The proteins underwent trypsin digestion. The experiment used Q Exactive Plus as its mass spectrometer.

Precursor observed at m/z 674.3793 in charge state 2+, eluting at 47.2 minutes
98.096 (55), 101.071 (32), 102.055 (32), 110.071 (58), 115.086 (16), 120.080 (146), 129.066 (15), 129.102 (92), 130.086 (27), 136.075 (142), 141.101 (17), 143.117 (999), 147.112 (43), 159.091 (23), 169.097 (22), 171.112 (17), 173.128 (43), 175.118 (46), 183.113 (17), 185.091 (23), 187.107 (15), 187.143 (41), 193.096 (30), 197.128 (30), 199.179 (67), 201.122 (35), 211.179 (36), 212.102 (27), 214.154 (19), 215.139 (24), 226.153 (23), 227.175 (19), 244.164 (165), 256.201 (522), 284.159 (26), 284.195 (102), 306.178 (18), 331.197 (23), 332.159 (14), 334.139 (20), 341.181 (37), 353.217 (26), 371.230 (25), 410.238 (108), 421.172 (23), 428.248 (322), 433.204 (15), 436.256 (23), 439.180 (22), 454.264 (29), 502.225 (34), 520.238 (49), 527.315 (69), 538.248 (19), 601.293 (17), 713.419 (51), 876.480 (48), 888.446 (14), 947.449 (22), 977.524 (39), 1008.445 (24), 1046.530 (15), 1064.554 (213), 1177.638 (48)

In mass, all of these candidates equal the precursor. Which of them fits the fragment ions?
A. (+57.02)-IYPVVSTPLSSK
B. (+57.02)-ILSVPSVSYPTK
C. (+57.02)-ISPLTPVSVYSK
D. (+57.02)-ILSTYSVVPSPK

D fits best. The b and y ions that match come to 3 for A, 7 for B, 3 for C and 13 for D.

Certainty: 90%
Assigned peaks: y1-H2O at 129.10; y1-NH3 at 130.09; Imm-Y at 136.08; a1 at 143.12; y1 at 147.11; SV-H2O internal at 169.10; b1 at 171.11; LS-CO internal at 173.13; LS-H2O internal at 183.11; PS internal at 185.09; SV internal at 187.11; VP internal at 197.13; LS internal at 201.12; y2-H2O at 226.15; y2 at 244.16; a2 at 256.20; VPS internal at 284.16; b2 at 284.20; y3 at 331.20; b3-H2O at 353.22; b3 at 371.23; y4-H2O at 410.24; y4 at 428.25; STYS internal at 439.18; b4-H2O at 454.26; y5 at 527.32; y7 at 713.42; y8 at 876.48; y9 at 977.52; y10 at 1064.55; y11 at 1177.64